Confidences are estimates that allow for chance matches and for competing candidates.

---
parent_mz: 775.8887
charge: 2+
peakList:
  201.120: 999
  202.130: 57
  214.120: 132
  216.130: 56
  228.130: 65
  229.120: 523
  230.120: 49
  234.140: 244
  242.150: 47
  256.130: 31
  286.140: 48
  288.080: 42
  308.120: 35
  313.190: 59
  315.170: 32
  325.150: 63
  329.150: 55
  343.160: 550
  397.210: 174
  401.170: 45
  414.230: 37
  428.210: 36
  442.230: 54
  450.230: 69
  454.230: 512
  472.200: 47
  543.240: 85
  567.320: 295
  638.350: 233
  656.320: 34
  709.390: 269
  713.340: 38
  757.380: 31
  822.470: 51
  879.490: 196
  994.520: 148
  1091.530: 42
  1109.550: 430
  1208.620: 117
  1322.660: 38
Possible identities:
1. DLNVDDGLAALGYSK - very strong
Chemical formula: C67H107N17O25
Theoretical neutral mass: 1549.7624 Da
Mass error: +0.3 ppm
Share of listed intensity explained: 84%
Protein: Hydroxyacid-oxoacid transhydrogenase, mitochondrial (Adhfe1, Q4QQW3)
Residues: 413-427
Peaks accounted for:
m/z 201.120: a2
m/z 343.160: b3
m/z 229.120: b2
m/z 454.230: y4
m/z 1109.550: y11
m/z 567.320: y5
m/z 709.390: y7
m/z 638.350: y6
m/z 879.490: y9
m/z 397.210: y3
m/z 994.520: y10
m/z 214.120: internal-NV
m/z 1208.620: y12
m/z 325.150: b3-18
m/z 313.190: internal-GLAA
m/z 216.130: y2-18
m/z 442.230: b4
m/z 822.470: y8
m/z 286.140: internal-DGL
m/z 242.150: internal-GLA
m/z 401.170: internal-DDGL
m/z 1091.530: y11-18
m/z 1322.660: y13
m/z 315.170: a3

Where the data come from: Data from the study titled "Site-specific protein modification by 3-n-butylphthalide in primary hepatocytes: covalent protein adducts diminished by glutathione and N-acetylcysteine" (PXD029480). Biological source: Rattus norvegicus. Proteolysis was carried out with trypsin. Source instrument: Q Exactive HF-X.